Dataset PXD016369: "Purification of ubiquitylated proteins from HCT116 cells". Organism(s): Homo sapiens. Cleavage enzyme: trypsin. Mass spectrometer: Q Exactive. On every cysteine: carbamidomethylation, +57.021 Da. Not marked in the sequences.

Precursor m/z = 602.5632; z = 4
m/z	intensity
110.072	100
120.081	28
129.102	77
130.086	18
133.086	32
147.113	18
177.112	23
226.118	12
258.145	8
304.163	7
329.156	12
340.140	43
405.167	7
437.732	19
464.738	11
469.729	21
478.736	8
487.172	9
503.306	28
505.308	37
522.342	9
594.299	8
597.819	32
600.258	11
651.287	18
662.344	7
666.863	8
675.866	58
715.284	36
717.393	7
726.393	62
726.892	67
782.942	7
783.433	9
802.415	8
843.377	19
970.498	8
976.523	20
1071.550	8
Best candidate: HW[Oxidation]M[Oxidation]LDKLTGVFAPRPSTGPHK (confidence 60%); else H[Oxidation]WM[Oxidation]LDKLTGVFAPRPSTGPHK (confidence 15%)
Fragment matches for the first candidate:
ion	m/z
imm(H)	110.072
imm(F)	120.081
y1-H2O	129.102
y1-NH3	130.086
y1	147.113
internal TGV	258.145
internal GVF	304.163
b2	340.140
b7-H2O(2+)	469.729
b7(2+)	478.736
b3	487.172
y11(2+)	597.819
b4	600.258
b5-CH4SO	651.287
y13-H2O(2+)	666.863
y13(2+)	675.866
b5	715.284
y14-H2O(2+)	717.393
y14(2+)	726.393
y14(2+) M+1	726.892
y15(2+)	782.942
b6	843.377
y9	976.523